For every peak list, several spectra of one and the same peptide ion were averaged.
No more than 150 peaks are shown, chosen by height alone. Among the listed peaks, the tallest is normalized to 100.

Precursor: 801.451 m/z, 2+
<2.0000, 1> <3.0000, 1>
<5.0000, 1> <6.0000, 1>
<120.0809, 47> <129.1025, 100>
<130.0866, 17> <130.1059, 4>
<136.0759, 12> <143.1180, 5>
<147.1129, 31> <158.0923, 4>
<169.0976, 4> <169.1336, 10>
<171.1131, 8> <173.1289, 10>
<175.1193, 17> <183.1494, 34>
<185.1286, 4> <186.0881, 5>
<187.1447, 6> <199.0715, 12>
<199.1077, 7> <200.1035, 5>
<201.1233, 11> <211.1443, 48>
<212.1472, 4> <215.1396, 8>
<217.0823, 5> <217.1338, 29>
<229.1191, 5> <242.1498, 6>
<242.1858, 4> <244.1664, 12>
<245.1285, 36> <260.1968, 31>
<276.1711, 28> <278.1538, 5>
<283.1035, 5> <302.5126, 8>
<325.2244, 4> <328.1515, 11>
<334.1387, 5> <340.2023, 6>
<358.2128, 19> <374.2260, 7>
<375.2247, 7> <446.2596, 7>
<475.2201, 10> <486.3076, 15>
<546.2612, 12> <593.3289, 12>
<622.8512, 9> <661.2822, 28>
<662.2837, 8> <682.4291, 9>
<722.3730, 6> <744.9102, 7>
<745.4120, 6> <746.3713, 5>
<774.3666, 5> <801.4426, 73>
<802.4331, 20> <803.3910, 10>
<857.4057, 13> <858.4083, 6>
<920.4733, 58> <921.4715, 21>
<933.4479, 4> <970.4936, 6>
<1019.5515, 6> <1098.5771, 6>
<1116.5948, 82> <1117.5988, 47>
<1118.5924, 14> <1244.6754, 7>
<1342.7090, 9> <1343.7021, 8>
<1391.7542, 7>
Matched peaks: 129.10 (y1-H2O), 1116.59 (y10), 801.44 (precursor++), 920.47 (y8), 211.14 (b2), 120.08 (immonium F), 1117.60 (y10 isotope), 245.13 (PF internal), 183.15 (a2), 260.20 (y2), 147.11 (y1), 217.13 (PF-CO internal), 276.17 (FK internal), 661.28 (PTEFAD internal), 921.47 (y8 isotope), 358.21 (b3), 130.09 (y1-NH3), 486.31 (b4), 1118.59 (y10 2nd isotope), 546.26 (PTEFA internal), 593.33 (y5), 201.12 (DL-CO internal), 328.15 (PTE internal), 475.22 (PTEF internal), 1342.71 (b12), 622.85 (y11++), 682.43 (b6), 1343.70 (b12 isotope), 171.11 (PT-CO internal), 662.28 (PTEFAD internal isotope), 375.22 (y3), 1391.75 (y12), 744.91 (y13++), 199.11 (PT internal), 446.26 (y4), 1098.58 (y10-H2O), 722.37 (y6), 340.20 (b3-H2O), 745.41 (y13++ isotope), 229.12 (DL internal), 334.14 (FAD internal), 242.19 (y2-H2O), 130.11 (y1-H2O isotope), 325.22 (KPV internal), 212.15 (b2 isotope)
ID: LPFKPVPTEFADLK [almost certain]
Mods: none | Elemental formula: C78H120N16O20 | Calculated mass: 1600.8865 Da | Intensity explained: 80% | Backbone bonds with an ion: 11 of 13 | Taxon: Escherichia coli

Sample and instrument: The sample was sourced from Escherichia coli. Note that fragmentation was by HCD.